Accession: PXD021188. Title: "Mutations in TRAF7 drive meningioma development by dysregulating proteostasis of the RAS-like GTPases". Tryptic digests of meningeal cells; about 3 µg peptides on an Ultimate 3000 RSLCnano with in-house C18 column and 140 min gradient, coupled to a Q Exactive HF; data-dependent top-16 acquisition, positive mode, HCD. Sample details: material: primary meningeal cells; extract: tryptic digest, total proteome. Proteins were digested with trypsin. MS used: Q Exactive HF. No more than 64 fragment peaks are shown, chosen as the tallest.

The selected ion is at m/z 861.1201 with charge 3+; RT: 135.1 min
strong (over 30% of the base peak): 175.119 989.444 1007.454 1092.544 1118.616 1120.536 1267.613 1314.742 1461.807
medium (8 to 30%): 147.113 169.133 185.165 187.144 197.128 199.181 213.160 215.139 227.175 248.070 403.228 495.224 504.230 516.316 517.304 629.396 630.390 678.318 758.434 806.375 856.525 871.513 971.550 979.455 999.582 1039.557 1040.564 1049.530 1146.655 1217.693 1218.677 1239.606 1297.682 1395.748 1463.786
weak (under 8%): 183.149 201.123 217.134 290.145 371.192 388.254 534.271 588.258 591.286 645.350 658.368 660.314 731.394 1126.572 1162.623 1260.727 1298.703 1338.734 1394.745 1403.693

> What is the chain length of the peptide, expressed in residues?
Length: 22 residues.

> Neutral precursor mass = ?
Applying (m/z − 1.00728) × 3 yields 2580.338 Da.

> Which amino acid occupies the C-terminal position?
The residue is arginine (R).

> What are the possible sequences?
REFTGSQNSIFPVFDNLLLLDR [99%]

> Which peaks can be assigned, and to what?
175.119 [y1 +R] | 290.145 [y2 +D] | 403.228 [y3 +L] | 516.316 [y4 +L] | 629.396 [y5 +L] | 856.525 [y7 +NL] | 971.550 [y8 +D] | 1118.616 [y9 +F] | 1217.693 [y10 +V] | 1314.742 [y11 +P] | 1461.807 [y12 +F] | 534.271 [b4] | 591.286 [b5 +G] | 678.318 [b6 +S] | 806.375 [b7 +Q] | 1007.454 [b9 +NS] | 504.230 [b9(2+)] | 1120.536 [b10 +I] | 1267.613 [b11 +F] | 660.314 [b6-H2O] | 989.444 [b9-H2O] | 495.224 [b9-H2O(2+)] | 979.455 [a9] | 1092.544 [a10] | 1239.606 [a11] | 169.133 [int PV-CO] | 197.128 [int PV] | 199.181 [int LL-CO] | 201.123 [int SI] | 227.175 [int LL]

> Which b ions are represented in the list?
b4, b5, b6, b7, b9, b10 and b11.

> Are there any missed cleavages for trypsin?
1; cleavage was missed after R1.

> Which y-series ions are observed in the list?
y1, y2, y3, y4, y5, y7, y8, y9, y10, y11 and y12.